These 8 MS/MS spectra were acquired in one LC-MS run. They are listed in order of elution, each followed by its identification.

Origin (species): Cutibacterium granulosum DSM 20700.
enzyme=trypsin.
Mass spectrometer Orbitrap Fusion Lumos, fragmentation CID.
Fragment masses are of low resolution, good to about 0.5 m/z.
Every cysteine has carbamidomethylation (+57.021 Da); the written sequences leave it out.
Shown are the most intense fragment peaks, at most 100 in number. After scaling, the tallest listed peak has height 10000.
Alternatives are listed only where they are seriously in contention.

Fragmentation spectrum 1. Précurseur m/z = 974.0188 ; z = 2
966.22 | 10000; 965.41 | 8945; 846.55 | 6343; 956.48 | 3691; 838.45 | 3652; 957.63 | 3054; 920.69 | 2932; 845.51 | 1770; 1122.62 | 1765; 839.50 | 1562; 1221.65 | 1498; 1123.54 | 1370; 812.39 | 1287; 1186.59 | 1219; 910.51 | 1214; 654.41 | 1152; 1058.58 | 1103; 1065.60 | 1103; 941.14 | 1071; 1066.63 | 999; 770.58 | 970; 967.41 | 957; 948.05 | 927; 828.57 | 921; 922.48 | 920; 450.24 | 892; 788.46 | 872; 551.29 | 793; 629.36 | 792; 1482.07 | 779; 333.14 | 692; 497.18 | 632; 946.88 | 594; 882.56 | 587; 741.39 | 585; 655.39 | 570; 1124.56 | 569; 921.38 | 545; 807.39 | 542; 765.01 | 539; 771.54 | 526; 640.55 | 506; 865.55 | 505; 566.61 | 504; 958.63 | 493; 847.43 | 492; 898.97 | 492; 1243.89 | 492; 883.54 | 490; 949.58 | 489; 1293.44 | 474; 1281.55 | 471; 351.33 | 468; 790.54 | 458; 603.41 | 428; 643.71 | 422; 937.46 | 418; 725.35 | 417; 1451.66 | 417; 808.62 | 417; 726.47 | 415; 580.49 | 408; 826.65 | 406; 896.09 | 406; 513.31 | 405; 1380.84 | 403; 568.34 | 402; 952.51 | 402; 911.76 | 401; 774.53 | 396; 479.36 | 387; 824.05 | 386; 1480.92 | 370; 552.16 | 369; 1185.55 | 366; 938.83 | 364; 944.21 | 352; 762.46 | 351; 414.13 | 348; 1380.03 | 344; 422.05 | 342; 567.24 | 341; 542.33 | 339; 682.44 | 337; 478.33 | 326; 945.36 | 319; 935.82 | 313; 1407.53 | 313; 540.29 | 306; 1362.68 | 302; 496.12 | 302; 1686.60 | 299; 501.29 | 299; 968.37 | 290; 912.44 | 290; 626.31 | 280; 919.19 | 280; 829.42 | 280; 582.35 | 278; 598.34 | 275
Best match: QPAAVTGTVGVKPTYGGTSR (99%)
Chemical formula: C84H139N25O28; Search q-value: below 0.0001; Observed mass: 1946.023 Da
Assigned peaks:
  741.39 y(7)
  838.45 y(8)
  1065.60 y(10)
  1122.62 y(11)
  1221.65 y(12)
  1480.92 y(15)
  790.54 y(16) 2+
  568.34 b(6)
  882.56 b(10)
  654.41 b(14) 2+
  949.58 y(9)-NH3
  1362.68 y(14)-NH3
  351.33 b(4)-NH3
  450.24 b(5)-NH3
  551.29 b(6)-NH3
  807.39 b(9)-H2O
  865.55 b(10)-NH3
  540.29 a(6)
  965.41 prec-H2O 2+
  552.16 b(6)-NH3 M+1
  839.50 y(8) M+1
  1123.54 y(11) M+1

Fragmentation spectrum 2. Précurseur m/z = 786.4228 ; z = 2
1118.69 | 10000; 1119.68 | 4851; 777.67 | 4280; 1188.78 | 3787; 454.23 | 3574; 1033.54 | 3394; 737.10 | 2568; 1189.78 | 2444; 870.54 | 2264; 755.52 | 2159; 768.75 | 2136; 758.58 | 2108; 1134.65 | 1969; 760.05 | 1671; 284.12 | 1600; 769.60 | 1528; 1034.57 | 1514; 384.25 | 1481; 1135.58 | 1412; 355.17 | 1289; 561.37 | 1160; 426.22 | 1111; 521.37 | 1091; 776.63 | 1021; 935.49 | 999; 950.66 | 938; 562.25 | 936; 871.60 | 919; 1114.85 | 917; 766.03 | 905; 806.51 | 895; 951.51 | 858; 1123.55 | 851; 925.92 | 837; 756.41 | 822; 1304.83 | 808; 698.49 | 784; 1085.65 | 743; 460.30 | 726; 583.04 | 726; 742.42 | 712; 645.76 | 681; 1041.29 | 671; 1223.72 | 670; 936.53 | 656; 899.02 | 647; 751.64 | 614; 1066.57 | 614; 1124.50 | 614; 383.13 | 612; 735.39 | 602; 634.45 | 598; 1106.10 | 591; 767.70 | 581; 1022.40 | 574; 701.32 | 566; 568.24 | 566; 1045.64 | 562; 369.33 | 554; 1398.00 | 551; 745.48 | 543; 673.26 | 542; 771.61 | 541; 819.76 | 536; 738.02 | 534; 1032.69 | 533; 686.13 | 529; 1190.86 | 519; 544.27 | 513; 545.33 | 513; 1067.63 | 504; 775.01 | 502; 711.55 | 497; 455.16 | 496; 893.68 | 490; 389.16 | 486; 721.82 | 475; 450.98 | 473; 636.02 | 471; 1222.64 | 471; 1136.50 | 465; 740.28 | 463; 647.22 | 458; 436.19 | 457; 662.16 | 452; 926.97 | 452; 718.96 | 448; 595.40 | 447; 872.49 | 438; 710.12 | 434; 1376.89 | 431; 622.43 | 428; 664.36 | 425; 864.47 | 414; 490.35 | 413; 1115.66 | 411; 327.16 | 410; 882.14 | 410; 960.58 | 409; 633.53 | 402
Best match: VPADAPAGSATISTSVK (99%)
Chemical formula: C67H114N18O25; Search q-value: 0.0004; Observed mass: 1570.831 Da
Assigned peaks:
  521.37 y(5)
  634.45 y(6)
  735.39 y(7)
  806.51 y(8)
  893.68 y(9)
  950.66 y(10)
  1118.69 y(12)
  1304.83 y(14)
  737.10 y(16) 2+
  383.13 b(4)
  454.23 b(5)
  622.43 b(7)
  436.19 b(5)-H2O
  1033.54 b(12)-H2O
  355.17 a(4)
  426.22 a(5)
  777.67 prec-H2O 2+
  455.16 b(5) M+1
  1034.57 b(12)-H2O M+1
  1119.68 y(12) M+1

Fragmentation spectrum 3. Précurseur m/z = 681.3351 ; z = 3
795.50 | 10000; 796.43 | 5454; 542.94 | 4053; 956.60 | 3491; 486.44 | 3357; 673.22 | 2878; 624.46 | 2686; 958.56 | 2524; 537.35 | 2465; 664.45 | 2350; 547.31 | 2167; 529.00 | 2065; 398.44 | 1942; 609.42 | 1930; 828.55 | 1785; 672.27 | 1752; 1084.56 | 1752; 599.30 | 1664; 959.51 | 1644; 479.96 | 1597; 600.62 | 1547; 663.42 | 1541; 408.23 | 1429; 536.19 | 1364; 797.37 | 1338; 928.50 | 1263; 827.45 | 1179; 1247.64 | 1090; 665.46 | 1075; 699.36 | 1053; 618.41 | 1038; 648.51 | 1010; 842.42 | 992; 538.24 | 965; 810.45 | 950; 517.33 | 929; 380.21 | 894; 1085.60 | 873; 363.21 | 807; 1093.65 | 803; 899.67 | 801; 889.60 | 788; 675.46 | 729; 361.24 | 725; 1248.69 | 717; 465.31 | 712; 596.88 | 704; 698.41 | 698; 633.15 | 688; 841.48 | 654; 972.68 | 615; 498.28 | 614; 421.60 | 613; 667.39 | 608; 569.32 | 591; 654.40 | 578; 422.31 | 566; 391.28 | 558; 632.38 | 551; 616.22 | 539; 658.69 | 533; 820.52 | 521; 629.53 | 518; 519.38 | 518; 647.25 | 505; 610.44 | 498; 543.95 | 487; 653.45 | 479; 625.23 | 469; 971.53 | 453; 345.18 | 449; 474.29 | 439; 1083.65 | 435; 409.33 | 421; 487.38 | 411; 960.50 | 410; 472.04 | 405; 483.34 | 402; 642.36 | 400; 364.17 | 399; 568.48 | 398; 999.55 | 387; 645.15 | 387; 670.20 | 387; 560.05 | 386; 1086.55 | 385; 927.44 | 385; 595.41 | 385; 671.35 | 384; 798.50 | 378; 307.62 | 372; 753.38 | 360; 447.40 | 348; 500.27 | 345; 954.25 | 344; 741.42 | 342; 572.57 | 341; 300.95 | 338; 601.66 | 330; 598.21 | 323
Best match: HGAHNPLDELYPVTHGER (99%)
Chemical formula: C89H132N28O28; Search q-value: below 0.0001; Observed mass: 2040.983 Da
Assigned peaks:
  361.24 y(3)
  498.28 y(4)
  599.30 y(5)
  698.41 y(6)
  795.50 y(7)
  398.44 y(7) 2+
  958.56 y(8)
  479.96 y(8) 2+
  536.19 y(9) 2+
  820.52 y(14) 2+
  517.33 b(5)
  842.42 b(8)
  971.53 b(9)
  486.44 b(9) 2+
  1084.56 b(10)
  542.94 b(10) 2+
  1247.64 b(11)
  624.46 b(11) 2+
  673.22 b(12) 2+
  841.48 b(15) 2+
  500.27 b(5)-NH3
  796.43 y(7) M+1
  959.51 y(8) M+1
  1085.60 b(10) M+1
  1248.69 b(11) M+1

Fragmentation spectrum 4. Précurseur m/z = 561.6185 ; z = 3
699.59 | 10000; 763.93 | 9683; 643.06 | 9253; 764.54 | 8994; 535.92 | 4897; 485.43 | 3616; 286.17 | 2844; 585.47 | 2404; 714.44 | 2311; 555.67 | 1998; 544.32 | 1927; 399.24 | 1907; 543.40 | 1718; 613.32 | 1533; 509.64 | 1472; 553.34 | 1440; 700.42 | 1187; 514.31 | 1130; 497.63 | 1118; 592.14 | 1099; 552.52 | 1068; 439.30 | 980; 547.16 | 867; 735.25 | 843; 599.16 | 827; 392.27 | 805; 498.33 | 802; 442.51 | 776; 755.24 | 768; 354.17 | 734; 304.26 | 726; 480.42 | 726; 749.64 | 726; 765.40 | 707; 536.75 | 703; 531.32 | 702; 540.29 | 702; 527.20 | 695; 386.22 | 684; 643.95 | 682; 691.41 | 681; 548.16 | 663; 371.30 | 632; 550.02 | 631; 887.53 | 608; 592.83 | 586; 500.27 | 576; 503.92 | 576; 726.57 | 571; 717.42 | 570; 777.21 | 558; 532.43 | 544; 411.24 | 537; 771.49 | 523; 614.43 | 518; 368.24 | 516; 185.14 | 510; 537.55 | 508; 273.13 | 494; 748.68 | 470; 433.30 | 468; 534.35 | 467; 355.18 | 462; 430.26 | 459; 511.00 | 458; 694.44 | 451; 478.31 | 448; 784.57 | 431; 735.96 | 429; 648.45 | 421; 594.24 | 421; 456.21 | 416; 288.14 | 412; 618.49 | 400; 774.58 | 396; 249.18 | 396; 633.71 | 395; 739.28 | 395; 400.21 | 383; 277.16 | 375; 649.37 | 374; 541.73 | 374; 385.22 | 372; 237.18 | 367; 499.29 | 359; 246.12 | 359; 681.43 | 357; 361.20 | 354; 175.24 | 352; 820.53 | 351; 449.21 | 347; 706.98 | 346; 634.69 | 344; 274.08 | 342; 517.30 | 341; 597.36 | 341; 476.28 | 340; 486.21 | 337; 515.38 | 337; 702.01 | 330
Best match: GVEIDVTGEGEHTIAR (99%)
Chemical formula: C70H115N21O27; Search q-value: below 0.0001; Observed mass: 1681.834 Da
Assigned peaks:
  175.24 y(1)
  246.12 y(2)
  597.36 y(5)
  392.27 y(7) 2+
  485.43 y(9) 2+
  535.92 y(10) 2+
  585.47 y(11) 2+
  643.06 y(12) 2+
  699.59 y(13) 2+
  763.93 y(14) 2+
  509.64 y(14) 3+
  286.17 b(3)
  399.24 b(4)
  514.31 b(5)
  613.32 b(6)
  714.44 b(7)
  771.49 b(8)
  555.67 prec-H2O 3+
  400.21 b(4) M+1
  515.38 b(5) M+1
  614.43 b(6) M+1

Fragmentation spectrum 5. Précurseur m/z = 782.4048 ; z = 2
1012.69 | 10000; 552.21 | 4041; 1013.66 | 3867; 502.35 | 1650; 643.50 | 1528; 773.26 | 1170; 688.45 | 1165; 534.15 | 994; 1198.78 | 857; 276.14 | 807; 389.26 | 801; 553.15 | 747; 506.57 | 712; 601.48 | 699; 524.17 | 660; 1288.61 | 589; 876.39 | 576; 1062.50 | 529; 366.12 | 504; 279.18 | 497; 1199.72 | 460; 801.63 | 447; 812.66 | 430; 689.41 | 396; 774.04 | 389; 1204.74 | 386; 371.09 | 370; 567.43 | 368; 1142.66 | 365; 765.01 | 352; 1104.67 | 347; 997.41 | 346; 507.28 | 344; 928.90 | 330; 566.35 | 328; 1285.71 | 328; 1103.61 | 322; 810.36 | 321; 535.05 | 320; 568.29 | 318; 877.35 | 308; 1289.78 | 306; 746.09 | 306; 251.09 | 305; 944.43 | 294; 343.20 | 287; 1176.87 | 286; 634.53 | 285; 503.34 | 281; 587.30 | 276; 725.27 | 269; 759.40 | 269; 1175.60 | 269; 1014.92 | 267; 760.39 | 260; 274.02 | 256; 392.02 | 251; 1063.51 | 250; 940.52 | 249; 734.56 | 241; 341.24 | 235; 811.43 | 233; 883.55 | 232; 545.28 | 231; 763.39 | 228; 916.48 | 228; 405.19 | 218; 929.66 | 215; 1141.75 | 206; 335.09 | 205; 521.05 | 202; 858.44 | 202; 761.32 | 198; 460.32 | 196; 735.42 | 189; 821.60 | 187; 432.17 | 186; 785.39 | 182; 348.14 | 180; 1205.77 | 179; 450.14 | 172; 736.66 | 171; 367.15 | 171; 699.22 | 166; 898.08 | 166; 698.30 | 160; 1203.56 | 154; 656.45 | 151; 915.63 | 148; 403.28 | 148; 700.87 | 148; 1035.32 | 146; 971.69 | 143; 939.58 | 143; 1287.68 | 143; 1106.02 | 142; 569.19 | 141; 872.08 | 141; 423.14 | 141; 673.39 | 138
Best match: DYSGEPNLSVLITR (99%)
Chemical formula: C68H110N18O24; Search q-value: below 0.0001; Protein's organism: Cutibacterium granulosum; Observed mass: 1562.795 Da
Assigned peaks:
  276.14 y(2)
  389.26 y(3)
  502.35 y(4)
  601.48 y(5)
  688.45 y(6)
  801.63 y(7)
  1012.69 y(9)
  1141.75 y(10)
  1198.78 y(11)
  1285.71 y(12)
  643.50 y(12) 2+
  279.18 b(2)
  366.12 b(3)
  552.21 b(5)
  763.39 b(7)
  876.39 b(8)
  1062.50 b(10)
  1175.60 b(11)
  1288.61 b(12)
  405.19 b(4)-H2O
  534.15 b(5)-H2O
  858.44 b(8)-H2O
  251.09 a(2)
  524.17 a(5)
  773.26 prec-H2O 2+
  367.15 b(3) M+1
  503.34 y(4) M+1
  535.05 b(5)-H2O M+1
  553.15 b(5) M+1
  689.41 y(6) M+1
  877.35 b(8) M+1
  1013.66 y(9) M+1
  1063.51 b(10) M+1
  1199.72 y(11) M+1
  1289.78 b(12) M+1

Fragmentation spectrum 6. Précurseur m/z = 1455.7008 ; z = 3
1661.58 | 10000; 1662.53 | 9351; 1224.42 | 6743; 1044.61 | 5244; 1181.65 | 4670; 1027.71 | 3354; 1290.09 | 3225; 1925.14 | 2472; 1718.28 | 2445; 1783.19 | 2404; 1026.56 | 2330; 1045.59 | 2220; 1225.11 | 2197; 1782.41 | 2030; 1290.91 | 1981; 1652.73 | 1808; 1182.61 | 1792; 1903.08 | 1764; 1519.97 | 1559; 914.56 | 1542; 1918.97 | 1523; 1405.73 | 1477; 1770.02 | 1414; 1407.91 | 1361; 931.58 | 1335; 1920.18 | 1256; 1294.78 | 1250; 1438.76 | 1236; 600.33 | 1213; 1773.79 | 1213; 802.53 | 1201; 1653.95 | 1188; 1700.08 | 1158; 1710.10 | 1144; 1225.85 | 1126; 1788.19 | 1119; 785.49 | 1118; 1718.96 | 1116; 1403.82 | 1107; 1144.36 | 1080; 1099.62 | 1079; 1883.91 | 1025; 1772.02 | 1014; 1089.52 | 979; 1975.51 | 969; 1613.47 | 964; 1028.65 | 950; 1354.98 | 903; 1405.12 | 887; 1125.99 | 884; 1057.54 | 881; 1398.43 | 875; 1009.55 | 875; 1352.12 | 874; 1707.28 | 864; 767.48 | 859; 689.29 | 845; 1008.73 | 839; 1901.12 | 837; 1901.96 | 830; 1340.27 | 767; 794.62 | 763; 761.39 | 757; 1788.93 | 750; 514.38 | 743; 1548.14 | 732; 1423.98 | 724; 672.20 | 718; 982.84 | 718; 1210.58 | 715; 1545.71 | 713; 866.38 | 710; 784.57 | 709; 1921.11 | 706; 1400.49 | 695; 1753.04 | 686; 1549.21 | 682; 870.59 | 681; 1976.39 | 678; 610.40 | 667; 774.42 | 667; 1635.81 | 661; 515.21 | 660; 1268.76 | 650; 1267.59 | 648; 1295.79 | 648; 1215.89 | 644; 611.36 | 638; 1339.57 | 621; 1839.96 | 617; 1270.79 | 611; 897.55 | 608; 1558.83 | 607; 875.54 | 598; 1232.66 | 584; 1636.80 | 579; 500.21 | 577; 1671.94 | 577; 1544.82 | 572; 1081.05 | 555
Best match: TTDVTGNIELPEGTEMVMPGDNTTMSVHLIHPVAMEEQLK (90%)
Chemical formula: C185H302N48O65S4; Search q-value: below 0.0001; Protein's organism: Cutibacterium granulosum; Observed mass: 4364.081 Da
Assigned peaks:
  1181.65 y(10)
  1294.78 y(11)
  1407.91 y(12)
  1544.82 y(13)
  1224.42 y(22) 2+
  1290.09 y(23) 2+
  1405.12 y(25) 2+
  1519.97 y(27) 2+
  1718.28 y(31) 2+
  1782.41 y(32) 2+
  689.29 b(7)
  802.53 b(8)
  1270.79 b(12)
  1918.97 b(18)
  1008.73 b(19) 2+
  1710.10 b(32) 2+
  1925.14 b(36) 2+
  785.49 b(8)-NH3
  914.56 b(9)-NH3
  931.58 b(9) or y(16) 2+
  1026.56 b(10)-H2O or y(9)-H2O
  1044.61 y(9) or b(10)
  1661.58 y(30) 2+ or b(31) 2+
  1182.61 y(10) M+1
  1295.79 y(11) M+1

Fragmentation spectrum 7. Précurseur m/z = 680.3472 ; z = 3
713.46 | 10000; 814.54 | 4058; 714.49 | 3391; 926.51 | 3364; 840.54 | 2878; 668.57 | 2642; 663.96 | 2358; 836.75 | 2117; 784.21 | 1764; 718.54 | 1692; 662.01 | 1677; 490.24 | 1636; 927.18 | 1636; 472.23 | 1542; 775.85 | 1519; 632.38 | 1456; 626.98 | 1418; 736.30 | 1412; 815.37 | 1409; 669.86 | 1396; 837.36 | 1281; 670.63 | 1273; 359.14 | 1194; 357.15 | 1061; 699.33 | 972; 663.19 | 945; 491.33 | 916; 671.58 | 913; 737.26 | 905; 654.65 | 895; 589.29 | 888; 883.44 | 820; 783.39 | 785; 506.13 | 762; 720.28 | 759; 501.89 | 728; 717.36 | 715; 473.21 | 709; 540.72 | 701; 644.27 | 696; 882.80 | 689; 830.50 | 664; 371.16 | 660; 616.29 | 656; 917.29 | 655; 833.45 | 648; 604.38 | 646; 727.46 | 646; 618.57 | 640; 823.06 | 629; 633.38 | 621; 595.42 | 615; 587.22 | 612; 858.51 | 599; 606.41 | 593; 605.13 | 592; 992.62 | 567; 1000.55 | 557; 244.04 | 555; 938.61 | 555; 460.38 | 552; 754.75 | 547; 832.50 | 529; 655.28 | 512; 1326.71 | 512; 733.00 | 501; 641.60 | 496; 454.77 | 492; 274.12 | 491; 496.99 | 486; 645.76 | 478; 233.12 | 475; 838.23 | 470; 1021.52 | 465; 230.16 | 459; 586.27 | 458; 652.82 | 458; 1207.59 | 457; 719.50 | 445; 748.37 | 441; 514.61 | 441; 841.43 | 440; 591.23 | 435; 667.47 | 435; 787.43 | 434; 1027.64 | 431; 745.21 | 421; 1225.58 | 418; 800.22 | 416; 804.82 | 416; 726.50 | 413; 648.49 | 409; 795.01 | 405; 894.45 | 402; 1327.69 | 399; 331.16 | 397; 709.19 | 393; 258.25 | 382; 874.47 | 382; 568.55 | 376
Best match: GATFIDMTTTWTPELVQK (99%)
Chemical formula: C92H143N21O29S; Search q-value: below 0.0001; Protein's organism: Cutibacterium granulosum; Observed mass: 2038.020 Da
Assigned peaks:
  616.29 y(5)
  713.46 y(6)
  814.54 y(7)
  1000.55 y(8)
  775.85 y(13) 2+
  230.16 b(3)
  490.24 b(5)
  736.30 b(7)
  837.36 b(8)
  1225.58 b(11)
  1326.71 b(12)
  663.96 b(12) 2+
  359.14 b(4)-H2O
  472.23 b(5)-H2O
  587.22 b(6)-H2O
  357.15 y(3)-NH3 or y(6) 2+
  714.49 y(6) M+1
  815.37 y(7) M+1
  838.23 b(8) M+1
  1327.69 b(12) M+1

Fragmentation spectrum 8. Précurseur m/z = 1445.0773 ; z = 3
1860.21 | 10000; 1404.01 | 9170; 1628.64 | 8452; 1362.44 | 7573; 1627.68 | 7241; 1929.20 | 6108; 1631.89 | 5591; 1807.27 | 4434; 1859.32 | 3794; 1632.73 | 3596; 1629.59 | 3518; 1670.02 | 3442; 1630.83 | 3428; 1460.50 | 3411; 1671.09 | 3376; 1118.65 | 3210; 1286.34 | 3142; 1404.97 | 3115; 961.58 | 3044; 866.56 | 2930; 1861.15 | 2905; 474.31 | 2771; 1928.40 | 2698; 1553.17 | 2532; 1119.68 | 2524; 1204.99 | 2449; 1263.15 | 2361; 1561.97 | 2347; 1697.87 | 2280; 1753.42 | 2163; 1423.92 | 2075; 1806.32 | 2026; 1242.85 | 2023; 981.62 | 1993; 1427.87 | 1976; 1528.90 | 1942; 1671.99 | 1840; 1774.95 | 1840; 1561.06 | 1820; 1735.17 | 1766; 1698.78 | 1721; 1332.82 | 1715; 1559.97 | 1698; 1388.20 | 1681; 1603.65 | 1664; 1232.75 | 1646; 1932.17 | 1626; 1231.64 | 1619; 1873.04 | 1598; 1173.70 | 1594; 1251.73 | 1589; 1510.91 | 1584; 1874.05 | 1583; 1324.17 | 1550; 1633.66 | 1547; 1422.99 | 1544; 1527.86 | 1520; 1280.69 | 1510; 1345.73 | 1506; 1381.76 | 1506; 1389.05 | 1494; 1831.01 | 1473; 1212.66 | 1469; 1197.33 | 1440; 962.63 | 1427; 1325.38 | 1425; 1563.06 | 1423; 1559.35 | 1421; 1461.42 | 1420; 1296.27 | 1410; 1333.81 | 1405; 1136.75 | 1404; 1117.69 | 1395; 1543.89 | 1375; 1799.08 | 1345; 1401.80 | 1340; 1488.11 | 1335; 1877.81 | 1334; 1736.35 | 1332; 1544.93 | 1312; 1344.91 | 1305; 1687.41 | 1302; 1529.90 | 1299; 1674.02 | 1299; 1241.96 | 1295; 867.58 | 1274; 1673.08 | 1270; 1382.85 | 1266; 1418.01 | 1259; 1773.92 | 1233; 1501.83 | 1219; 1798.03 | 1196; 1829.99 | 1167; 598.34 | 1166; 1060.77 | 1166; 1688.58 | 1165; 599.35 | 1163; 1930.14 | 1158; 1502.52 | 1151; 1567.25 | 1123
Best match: IHPMPFPGLNIDNLPFFAVIAAQAQGQTLIHDWVYENR (90%)
Chemical formula: C202H298N52O53S; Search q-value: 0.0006; Observed mass: 4332.210 Da
Assigned peaks:
  866.56 y(6)
  981.62 y(7)
  1118.65 y(8)
  1231.64 y(9)
  1344.91 y(10)
  1829.99 y(15)
  1388.20 y(24) 2+
  1806.32 y(32) 2+
  1928.40 y(34) 2+
  1332.82 b(12)
  1559.97 b(14)
  1117.69 b(20) 2+
  1427.87 y(11)-H2O
  867.58 y(6) M+1
  1119.68 y(8) M+1
  1333.81 b(12) M+1
  1561.06 b(14) M+1
  1831.01 y(15) M+1